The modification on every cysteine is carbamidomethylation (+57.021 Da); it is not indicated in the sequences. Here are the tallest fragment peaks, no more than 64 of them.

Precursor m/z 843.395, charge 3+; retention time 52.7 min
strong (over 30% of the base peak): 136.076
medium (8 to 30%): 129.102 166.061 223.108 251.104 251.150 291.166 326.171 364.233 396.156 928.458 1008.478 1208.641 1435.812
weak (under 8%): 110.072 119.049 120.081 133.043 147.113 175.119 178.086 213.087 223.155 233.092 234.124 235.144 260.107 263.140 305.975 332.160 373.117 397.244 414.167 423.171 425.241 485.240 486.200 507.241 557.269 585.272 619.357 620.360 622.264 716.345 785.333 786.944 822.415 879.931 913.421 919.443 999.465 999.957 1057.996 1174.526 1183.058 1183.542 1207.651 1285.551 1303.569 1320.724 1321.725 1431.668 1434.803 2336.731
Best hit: YSYVCPDLVKEFNKYDTDGSK (confidence 0.99)
Mods: only the fixed ones | Chemical formula: C113H166N26O38S | Bonds covered: 16 of 20 | Protein's organism: Homo sapiens | Precursor neutral mass: 2527.163 Da
Identified fragments: {"147.113": "y1", "291.166": "y3", "507.241": "y5", "622.264": "y6", "785.333": "y7", "913.421": "y8", "1174.526": "y10", "1303.569": "y11", "1431.668": "y12", "716.345": "y12^2", "822.415": "y14^2", "879.931": "y15^2", "928.458": "y16^2", "1008.478": "y17^2", "1057.996": "y18^2", "1183.058": "y20^2", "251.104": "b2", "414.167": "b3", "129.102": "y1-H2O", "1285.551": "y11-H2O", "919.443": "y16-H2O^2", "999.465": "y17-H2O^2", "999.957": "y17-NH3^2", "233.092": "b2-H2O", "396.156": "b3-H2O", "223.108": "a2", "213.087": "internal PD", "235.144": "internal YV-CO", "260.107": "internal VC", "263.140": "internal YV", "326.171": "internal PDL", "373.117": "internal CPD", "423.171": "internal YVC", "425.241": "internal PDLV", "486.200": "internal CPDL", "120.081": "imm F", "133.043": "imm C(cam)", "136.076": "imm Y"}

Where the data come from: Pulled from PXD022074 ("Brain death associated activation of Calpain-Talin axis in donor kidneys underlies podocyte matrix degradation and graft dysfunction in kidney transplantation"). The specimen is from Homo sapiens. The sample: run type: fraction series; material: kidney cortex biopsy, pooled; fraction: gel slice 14. Proteolytic enzyme: trypsin. Analysis was carried out on Q Exactive HF.